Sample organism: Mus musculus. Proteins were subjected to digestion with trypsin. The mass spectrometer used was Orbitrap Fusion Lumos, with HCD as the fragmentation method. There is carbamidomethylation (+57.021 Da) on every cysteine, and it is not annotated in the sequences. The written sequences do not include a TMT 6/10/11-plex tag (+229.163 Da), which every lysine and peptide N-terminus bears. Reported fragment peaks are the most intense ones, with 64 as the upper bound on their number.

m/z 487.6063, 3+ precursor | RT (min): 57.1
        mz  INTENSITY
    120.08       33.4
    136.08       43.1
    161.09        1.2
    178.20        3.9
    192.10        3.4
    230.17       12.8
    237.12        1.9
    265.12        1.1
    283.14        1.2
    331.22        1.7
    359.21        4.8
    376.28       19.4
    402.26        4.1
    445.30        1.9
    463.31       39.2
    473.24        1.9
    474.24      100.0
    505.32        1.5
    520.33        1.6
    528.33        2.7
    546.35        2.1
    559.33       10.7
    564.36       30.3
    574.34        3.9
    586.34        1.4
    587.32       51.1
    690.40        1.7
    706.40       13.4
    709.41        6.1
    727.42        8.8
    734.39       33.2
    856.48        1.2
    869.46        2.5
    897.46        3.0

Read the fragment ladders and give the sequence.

The neutral mass of the precursor (m/z 487.6063, 3+) is 1459.797 Da.

Stepping through the y ions from the C-terminus, beginning from water plus a proton (19.018):
y1 376.28: +357.26 = K(+229.16)
y2 463.31: +87.03 = S
y3 564.36: +101.05 = T
y4 727.42: +163.06 = Y
Last y -> MH+ (whole peptide): 733.38 = an open gap

b series, reading in from the N-terminus, initial value a proton (1.007):
b1 359.21: +358.20 = E with the terminal +229.16
b2 474.24: +115.03 = D
b3 587.32: +113.08 = L/I
b4 734.39: +147.07 = F
b5 897.46: +163.07 = Y
From the last b ion up to MH+ less water: 545.33 = an open gap

The peptide comes out as EDIFYTSK, calculated mass 1459.796 Da. Caveat: nothing in these steps tells L from I.

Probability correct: 0.99
Assignments: 120.08 (imm F) | 136.08 (imm Y) | 230.17 (cleaved tag) | 237.12 (internal-YT-CO) | 265.12 (internal-YT) | 331.22 (a1+) | 359.21 (b1+) | 376.28 (y1+) | 445.30 (y2-H2O+) | 463.31 (y2+) | 474.24 (b2+) | 546.35 (y3-H2O+) | 559.33 (a3+) | 564.36 (y3+) | 587.32 (b3+) | 706.40 (a4+) | 709.41 (y4-H2O+) | 727.42 (y4+) | 734.39 (b4+) | 856.48 (y5-H2O+) | 869.46 (a5+) | 897.46 (b5+)